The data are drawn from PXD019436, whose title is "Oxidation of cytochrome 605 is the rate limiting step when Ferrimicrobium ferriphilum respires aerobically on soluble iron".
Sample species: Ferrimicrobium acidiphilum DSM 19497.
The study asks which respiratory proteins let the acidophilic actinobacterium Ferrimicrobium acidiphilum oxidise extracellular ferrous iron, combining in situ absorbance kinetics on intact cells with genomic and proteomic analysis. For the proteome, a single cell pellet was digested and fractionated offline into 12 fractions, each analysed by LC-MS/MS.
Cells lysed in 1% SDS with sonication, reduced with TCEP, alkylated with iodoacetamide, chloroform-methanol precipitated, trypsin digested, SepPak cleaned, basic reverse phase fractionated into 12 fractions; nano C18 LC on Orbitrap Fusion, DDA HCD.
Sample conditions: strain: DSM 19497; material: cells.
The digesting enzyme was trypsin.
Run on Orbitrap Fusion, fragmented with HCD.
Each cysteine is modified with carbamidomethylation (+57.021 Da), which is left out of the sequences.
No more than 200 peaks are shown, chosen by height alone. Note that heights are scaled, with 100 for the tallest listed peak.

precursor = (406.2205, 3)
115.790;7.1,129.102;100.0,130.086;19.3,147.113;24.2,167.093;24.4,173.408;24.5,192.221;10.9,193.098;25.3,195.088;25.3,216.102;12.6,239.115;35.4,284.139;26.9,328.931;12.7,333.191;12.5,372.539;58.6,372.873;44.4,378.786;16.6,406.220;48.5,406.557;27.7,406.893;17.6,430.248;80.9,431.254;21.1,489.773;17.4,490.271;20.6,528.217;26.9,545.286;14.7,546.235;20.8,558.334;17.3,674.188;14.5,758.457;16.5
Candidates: {"THGYSIKPWK": "99%"}
Cleavages seen: 8 of 9
From protein: Bacterial extracellular solute-binding protein (FEAC_15970, A0A0D8FTR0)
Protein positions: 350-359
Organism: Ferrimicrobium acidiphilum
Residues the ladder does not order: G3-Y4
Peak assignments: 129.102 (y1-H2O) | 130.086 (y1-NH3) | 147.113 (y1) | 167.093 (int(HG-CO)) | 195.088 (int(HG)) | 239.115 (b2) | 284.139 (int(PW)) | 333.191 (y2) | 372.539 (y9(3+)) | 372.873 (y9(3+) isotope) | 406.220 (precursor(3+)) | 406.557 (precursor(3+) isotope) | 406.893 (precursor(3+) 2nd isotope) | 430.248 (y3) | 431.254 (y3 isotope) | 489.773 (y8(2+)) | 490.271 (y8(2+) isotope) | 528.217 (b5-H2O) | 546.235 (b5) | 558.334 (y4) | 758.457 (y6)